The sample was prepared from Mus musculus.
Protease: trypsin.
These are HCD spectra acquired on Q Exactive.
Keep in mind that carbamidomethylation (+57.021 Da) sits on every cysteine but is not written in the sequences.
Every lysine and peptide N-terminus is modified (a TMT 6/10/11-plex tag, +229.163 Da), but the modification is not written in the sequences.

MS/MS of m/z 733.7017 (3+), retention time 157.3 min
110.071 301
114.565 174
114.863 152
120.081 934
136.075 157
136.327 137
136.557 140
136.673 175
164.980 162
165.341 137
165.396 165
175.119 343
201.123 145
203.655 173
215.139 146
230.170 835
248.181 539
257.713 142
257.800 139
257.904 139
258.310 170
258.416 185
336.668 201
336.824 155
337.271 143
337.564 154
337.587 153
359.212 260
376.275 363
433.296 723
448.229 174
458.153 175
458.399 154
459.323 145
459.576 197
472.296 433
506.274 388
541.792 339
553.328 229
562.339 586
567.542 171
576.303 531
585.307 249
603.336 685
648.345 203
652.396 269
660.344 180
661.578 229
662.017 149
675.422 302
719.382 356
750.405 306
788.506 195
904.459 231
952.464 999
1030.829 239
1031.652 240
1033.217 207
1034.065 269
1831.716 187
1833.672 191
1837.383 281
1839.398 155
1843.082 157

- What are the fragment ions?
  {"175.12": "y1", "448.23": "y3", "648.35": "y5", "719.38": "y6", "904.46": "y8", "359.21": "b1", "472.30": "b2", "603.34": "b3", "750.41": "b4", "952.46": "b6", "120.08": "imm F", "230.17": "tag ion"}

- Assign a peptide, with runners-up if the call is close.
  EIMFSDITENAATVSWR (confidence 99%)

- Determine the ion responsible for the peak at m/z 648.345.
  The peak at m/z 648.345 is y5: the last 5 residues (TVSWR), charge 1+.

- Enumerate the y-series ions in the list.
  y1, y3, y5, y6 and y8.